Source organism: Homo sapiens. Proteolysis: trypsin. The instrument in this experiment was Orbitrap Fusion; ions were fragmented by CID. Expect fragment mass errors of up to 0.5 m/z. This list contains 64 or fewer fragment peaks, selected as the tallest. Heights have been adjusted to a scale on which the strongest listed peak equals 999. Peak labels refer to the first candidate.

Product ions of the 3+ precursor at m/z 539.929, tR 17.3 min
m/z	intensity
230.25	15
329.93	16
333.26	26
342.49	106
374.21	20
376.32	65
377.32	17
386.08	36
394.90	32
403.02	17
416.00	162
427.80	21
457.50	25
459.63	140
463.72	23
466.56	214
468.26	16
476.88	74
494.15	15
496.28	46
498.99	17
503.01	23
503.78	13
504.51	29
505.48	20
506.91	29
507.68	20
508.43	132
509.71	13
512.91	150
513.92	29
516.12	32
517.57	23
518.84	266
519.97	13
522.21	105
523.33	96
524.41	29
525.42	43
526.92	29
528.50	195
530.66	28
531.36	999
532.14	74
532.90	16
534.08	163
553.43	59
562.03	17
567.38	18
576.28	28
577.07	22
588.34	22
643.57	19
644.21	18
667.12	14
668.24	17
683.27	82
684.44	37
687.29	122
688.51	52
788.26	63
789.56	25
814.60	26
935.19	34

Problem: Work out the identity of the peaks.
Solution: [(342.49, "y3^2"), (376.32, "y1"), (377.32, "y1+i"), (416.00, "y4^2"), (466.56, "y5^2"), (534.08, "precursor-H2O^3"), (588.34, "b3"), (683.27, "y3"), (684.44, "y3+i"), (687.29, "b4"), (788.26, "b5")]

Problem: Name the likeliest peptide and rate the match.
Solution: (tmt)-DNEVTM(ox)C(cam)M(ox)K(tmt)
Posterior probability: 99%
Lower-ranked matches: -

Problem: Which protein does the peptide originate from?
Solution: FYVE, RhoGEF and PH domain-containing protein 4 (FGD4, Q96M96), residues 559 to 567.

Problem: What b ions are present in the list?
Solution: b3, b4 and b5.

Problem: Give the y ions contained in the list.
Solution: y1, y3, y4 and y5.